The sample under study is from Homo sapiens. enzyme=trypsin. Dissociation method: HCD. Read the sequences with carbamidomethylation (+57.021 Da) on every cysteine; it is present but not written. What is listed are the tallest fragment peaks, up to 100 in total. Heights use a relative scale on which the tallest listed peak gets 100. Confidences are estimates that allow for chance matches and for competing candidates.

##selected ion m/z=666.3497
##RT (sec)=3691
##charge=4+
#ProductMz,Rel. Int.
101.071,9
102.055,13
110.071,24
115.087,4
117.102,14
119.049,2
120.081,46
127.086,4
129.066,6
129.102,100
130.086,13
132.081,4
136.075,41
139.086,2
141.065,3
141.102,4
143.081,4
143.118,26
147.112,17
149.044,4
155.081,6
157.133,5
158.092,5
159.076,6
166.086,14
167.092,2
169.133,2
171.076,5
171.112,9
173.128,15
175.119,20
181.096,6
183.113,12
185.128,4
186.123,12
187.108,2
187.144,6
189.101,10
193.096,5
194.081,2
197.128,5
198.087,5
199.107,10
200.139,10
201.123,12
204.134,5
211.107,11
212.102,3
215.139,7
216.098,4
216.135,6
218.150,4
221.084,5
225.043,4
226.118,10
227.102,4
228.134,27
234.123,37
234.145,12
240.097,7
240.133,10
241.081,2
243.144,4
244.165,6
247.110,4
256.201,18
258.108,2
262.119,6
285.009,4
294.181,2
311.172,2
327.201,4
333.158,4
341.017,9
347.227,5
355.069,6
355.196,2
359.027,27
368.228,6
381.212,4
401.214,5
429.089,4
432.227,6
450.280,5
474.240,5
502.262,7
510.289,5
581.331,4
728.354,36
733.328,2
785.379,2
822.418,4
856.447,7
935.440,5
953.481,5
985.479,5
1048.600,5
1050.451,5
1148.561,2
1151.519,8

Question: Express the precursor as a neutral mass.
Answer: Mass (neutral) 2661.370 Da, computed as (m/z − 1.00728) × 4.

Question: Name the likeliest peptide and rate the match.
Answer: VQVM(ox)GKVPTISINKTDGCHAYLSK
Estimated confidence: 99%
Next best: n/a

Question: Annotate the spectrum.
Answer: {"imm(Q)": 101.071, "imm(H)": 110.071, "y1-H2O": 129.102, "y1-NH3": 130.086, "imm(Y)": 136.075, "y1": 147.112, "a2": 200.139, "b2-NH3": 211.107, "y2-H2O": 216.135, "b2": 228.134, "y2": 234.145, "y6 3+": 240.133, "b3": 327.201, "internal M(ox)GK": 333.158, "y3": 347.227, "internal VM(ox)GK": 432.227, "b4": 474.240, "y4": 510.289, "y5": 581.331, "y8": 935.440, "y9": 1050.451, "y10": 1151.519}

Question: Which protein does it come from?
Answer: Adenylyl cyclase-associated protein 1 (CAP1, Q01518), residues 399 to 422.

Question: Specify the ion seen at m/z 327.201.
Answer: m/z 327.201 is assigned as b3, that is, the first 3 residues (VQV), charge 1+.

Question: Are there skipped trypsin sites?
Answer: 2, after K6 and K14.

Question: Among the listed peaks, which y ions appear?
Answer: y1, y2, y3, y4, y5, y6, y8, y9 and y10.